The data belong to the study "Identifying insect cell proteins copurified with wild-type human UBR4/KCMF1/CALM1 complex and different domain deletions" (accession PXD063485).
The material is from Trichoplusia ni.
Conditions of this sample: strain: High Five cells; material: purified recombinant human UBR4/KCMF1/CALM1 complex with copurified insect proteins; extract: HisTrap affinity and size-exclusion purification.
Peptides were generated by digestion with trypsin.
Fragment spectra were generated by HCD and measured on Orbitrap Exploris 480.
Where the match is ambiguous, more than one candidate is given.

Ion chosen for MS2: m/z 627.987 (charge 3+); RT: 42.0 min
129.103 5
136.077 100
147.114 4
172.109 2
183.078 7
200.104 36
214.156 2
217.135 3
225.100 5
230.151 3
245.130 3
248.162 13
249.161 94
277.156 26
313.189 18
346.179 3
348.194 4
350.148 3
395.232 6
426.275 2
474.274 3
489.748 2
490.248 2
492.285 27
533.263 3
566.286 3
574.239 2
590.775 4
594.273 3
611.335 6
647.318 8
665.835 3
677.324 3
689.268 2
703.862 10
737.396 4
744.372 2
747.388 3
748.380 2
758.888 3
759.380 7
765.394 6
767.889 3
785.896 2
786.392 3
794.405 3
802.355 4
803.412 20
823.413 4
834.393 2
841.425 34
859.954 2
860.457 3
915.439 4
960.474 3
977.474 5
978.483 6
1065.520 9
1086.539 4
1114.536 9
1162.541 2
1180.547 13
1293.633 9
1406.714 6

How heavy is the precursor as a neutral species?
1880.939 Da, from (m/z − 1.00728) × 3.

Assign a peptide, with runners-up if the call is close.
1) YIAQLLDSHPDHPFTK, firm, 99%

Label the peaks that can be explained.
147.11,y1
248.16,y2
395.23,y3
492.29,y4
744.37,y6
841.43,y7
978.48,y8
489.75,y8²⁺
1065.52,y9
533.26,y9²⁺
1180.55,y10
590.78,y10²⁺
1293.63,y11
647.32,y11²⁺
1406.71,y12
703.86,y12²⁺
767.89,y13²⁺
803.41,y14²⁺
859.95,y15²⁺
277.16,b2
348.19,b3
129.10,y1-H2O
230.15,y2-H2O
474.27,y4-H2O
611.34,y5-H2O
823.41,y7-H2O
960.47,y8-H2O
1162.54,y10-H2O
758.89,y13-H2O²⁺
759.38,y13-NH3²⁺
794.41,y14-H2O²⁺
249.16,a2
172.11,internal AQ-CO
200.10,internal AQ
217.14,internal PF-CO
225.10,internal SH
245.13,internal PF
313.19,internal IAQ
346.18,internal PFT
350.15,internal HPD
426.28,internal IAQL
594.27,internal PDHPF
136.08,imm. Y
490.25,y8²⁺ 13C
860.46,y15²⁺ 13C